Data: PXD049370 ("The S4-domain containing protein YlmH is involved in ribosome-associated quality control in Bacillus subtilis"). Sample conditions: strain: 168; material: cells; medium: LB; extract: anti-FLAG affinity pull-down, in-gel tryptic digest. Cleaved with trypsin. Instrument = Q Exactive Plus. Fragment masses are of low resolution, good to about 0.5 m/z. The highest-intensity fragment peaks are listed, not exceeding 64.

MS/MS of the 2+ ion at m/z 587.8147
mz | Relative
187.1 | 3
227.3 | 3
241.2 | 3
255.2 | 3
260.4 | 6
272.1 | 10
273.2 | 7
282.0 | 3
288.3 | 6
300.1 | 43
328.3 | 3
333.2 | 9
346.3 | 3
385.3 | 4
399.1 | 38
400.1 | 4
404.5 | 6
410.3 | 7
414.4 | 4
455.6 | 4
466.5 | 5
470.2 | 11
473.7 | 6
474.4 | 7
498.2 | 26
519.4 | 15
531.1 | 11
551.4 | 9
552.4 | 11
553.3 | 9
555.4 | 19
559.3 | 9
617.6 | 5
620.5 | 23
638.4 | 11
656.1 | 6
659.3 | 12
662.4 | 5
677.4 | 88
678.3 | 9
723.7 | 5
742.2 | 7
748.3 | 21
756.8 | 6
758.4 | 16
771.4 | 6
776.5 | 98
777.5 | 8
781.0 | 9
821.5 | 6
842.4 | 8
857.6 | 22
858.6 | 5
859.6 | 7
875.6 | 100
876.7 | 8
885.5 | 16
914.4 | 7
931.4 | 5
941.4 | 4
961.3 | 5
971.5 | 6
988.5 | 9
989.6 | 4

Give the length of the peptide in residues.
Its length is 11 residues.

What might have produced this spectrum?
IWVVGTDASAR
Certainty: 0.99
Could also be: none found

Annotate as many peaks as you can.
260.4 is y5²⁺, 272.1 is a2, 300.1 is b2, 333.2 is y3, 399.1 is b3, 400.1 is b3+i, 498.2 is b4, 519.4 is y5, 555.4 is b5, 620.5 is y6, 638.4 is b6-H2O, 659.3 is y7-H2O, 677.4 is y7, 678.3 is y7+i, 758.4 is y8-H2O, 771.4 is b7, 776.5 is y8, 777.5 is y8+i, 842.4 is b8, 857.6 is y9-H2O, 875.6 is y9, 876.7 is y9+i